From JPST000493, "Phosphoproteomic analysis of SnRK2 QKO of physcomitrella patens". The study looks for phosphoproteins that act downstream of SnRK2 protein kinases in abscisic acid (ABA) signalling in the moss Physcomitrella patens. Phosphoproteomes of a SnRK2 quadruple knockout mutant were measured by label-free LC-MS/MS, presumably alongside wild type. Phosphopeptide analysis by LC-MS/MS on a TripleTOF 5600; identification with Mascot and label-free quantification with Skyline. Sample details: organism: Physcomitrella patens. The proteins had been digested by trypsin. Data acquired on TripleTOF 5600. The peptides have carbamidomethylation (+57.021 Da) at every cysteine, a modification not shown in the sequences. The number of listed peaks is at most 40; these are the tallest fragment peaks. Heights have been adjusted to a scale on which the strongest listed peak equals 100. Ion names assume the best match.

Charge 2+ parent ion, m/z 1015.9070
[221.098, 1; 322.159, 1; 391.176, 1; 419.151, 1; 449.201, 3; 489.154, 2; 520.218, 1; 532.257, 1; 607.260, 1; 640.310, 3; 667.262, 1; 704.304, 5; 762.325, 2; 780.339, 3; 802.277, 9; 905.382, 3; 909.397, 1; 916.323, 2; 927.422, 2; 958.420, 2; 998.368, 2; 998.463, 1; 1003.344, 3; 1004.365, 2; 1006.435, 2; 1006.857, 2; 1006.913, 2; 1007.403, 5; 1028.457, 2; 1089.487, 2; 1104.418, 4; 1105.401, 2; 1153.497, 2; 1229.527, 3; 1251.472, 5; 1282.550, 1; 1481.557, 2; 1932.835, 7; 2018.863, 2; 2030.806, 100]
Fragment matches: 322.16 y2 +M[+15.9949]R; 489.15 y3 +S[+79.9663]; 802.28 y6 +PSE; 916.32 y7 +N; 1003.34 y8 +S; 1104.42 y9 +T; 1251.47 y10 +F; 1481.56 y12 +TE; 449.20 b4; 780.34 b7 +TTE; 927.42 b8 +F; 1028.46 b9 +T; 1229.53 b11 +SN; 391.18 y3-H3PO4; 520.22 y4-H3PO4; 607.26 y5-H3PO4; 704.30 y6-H3PO4; 905.38 y8-H3PO4; 1006.44 y9-H3PO4; 1153.50 y10-H3PO4; 1282.55 y11-H3PO4; 762.33 b7-H2O; 909.40 b8-H2O; 1006.91 precursor-H2O++; 1007.40 precursor-NH3++; 2030.81 precursor
First choice: YGLDTTEFTSNPSES[+79.9663]M[+15.9949]R
Probability correct: 0.98
Precursor mass error: +0.9 ppm; Observed mass: 2029.799 Da